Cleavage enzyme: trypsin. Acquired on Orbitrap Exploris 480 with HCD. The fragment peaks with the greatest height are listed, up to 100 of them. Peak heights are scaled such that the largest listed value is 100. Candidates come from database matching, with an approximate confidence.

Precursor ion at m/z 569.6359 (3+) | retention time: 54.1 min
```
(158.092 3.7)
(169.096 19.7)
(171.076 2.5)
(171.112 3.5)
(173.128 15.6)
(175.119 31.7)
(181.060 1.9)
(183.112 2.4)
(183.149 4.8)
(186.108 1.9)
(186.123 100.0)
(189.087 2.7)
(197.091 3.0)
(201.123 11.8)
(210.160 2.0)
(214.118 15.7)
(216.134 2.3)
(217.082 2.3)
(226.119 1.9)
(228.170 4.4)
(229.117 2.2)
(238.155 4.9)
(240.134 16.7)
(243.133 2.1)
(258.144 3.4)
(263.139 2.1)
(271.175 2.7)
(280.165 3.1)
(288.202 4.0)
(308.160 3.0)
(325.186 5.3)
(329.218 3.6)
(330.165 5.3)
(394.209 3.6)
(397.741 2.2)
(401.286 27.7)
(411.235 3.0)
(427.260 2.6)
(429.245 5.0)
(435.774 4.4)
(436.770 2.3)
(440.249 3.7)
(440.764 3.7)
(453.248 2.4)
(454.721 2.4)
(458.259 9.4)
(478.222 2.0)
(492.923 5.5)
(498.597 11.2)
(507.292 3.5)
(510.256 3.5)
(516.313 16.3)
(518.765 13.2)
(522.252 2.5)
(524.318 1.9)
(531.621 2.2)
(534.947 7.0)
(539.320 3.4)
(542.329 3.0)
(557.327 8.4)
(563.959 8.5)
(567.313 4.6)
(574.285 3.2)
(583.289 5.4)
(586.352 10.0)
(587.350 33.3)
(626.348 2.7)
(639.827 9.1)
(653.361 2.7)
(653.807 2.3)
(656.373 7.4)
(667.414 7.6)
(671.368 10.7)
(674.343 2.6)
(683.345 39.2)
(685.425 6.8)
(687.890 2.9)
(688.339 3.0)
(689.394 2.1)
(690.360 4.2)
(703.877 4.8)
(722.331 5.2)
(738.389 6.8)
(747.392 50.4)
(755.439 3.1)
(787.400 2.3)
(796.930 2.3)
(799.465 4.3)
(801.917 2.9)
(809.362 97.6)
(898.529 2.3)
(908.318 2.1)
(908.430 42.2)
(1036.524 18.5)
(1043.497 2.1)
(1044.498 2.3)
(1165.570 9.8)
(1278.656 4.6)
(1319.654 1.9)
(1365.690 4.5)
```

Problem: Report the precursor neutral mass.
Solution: 1705.886 Da; that is (m/z − 1.00728) times 3.

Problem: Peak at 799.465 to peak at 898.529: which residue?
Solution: Gap 99.064: valine (V), residue mass 99.068.

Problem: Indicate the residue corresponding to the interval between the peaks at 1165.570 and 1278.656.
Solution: The observed gap, 113.086, agrees with the residue mass of leucine or isoleucine (L/I), 113.084.

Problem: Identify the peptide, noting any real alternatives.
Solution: NVKSLEKVC(cys)ADLIR [probable, 90%]

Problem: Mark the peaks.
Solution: 158.092 is y1-NH3, 173.128 is int SL-CO, 175.119 is y1, 183.112 is int SL-H2O, 186.123 is a2, 197.091 is b2-NH3, 201.123 is int SL, 214.118 is b2, 216.134 is int KS, 228.170 is int VK, 229.117 is int DL, 240.134 is int EK-H2O, 243.133 is int LE, 258.144 is int EK, 271.175 is y2-NH3, 288.202 is y2, 325.186 is b3-NH3, 329.218 is int KSL, 330.165 is int SLE, 401.286 is y3, 411.235 is b4-H2O, 429.245 is b4, 440.764 is b8-H2O^2+, 454.721 is y7^2+, 458.259 is int KSLE, 498.597 is y12^3+, 510.256 is y8-NH3^2+, 516.313 is y4, 518.765 is y8^2+, 524.318 is b5-H2O, 531.621 is y13^3+, 542.329 is b5, 563.959 is parent-NH3^3+, 574.285 is y9-H2O^2+, 583.289 is y9^2+, 587.350 is y5, 639.827 is y10^2+, 653.361 is b6-H2O, 653.807 is b11^2+, 671.368 is b6, 674.343 is y11-H2O^2+, 683.345 is y11^2+, 738.389 is y12-H2O^2+, 747.392 is y12^2+, 796.930 is y13^2+, 799.465 is b7, 809.362 is y6, 898.529 is b8, 908.430 is y7, 1036.524 is y8, 1165.570 is y9, 1278.656 is y10, 1365.690 is y11